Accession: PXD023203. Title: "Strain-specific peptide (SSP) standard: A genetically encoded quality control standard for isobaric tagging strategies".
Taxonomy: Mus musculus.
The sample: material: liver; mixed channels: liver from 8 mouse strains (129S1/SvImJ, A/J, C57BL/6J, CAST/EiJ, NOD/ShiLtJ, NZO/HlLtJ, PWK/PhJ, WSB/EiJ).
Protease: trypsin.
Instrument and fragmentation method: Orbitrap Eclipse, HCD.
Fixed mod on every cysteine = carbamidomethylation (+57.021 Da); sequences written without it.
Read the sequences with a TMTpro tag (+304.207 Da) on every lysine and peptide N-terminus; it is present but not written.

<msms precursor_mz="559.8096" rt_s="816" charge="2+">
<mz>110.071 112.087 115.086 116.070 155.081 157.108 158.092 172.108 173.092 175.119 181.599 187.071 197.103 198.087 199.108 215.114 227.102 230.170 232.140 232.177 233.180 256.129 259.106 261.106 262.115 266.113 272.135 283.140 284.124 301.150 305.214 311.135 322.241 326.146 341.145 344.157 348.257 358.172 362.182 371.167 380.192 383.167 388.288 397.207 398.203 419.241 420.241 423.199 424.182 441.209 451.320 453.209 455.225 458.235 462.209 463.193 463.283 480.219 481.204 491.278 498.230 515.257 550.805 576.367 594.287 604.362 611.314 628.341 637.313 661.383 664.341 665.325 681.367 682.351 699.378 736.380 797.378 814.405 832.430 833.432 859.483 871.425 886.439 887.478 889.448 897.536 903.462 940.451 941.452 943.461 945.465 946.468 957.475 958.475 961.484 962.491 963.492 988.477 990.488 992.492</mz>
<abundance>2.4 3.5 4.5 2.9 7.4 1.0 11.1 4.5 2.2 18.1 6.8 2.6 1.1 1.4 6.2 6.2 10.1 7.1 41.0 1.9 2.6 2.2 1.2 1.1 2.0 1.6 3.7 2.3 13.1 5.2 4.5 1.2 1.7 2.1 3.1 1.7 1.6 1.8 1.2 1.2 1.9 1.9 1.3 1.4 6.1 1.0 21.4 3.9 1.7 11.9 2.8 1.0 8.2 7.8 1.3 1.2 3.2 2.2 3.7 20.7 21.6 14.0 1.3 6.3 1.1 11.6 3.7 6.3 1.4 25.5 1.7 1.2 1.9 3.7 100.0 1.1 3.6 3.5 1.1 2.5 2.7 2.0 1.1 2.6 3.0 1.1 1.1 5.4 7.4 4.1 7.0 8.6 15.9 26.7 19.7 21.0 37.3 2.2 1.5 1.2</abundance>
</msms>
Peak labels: 175.119 y1 | 232.140 y2 | 458.235 y4 | 515.257 y5 | 628.341 y6 | 699.378 y7 | 420.241 b1 | 491.278 b2 | 604.362 b3 | 661.383 b4 | 887.478 b6 | 157.108 y1-H2O | 158.092 y1-NH3 | 215.114 y2-NH3 | 344.157 y3-NH3 | 441.209 y4-NH3 | 498.230 y5-NH3 | 611.314 y6-NH3 | 681.367 y7-H2O | 682.351 y7-NH3 | 463.283 a2 | 576.367 a3 | 859.483 a6 | 550.805 p-H2O^2 | 155.081 int. GP | 187.071 int. EG | 199.108 int. PE-CO | 227.102 int. PE | 266.113 int. GPE-H2O | 284.124 int. GPE | 341.145 int. GPEG | 397.207 int. LGPE | 112.087 immonium R-NH3 | 305.214 intact tag
Possible identities: {"DALGPEGR": "99%"}
Error: -0.5 ppm; Share of listed intensity explained: 58%; Backbone bonds with an ion: 6 of 7; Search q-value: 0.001; Protein match: Pyruvate kinase PKLR (Pklr, P53657); Location: 299-306; Organism: Mus musculus; Order not shown by the fragments: P5-E6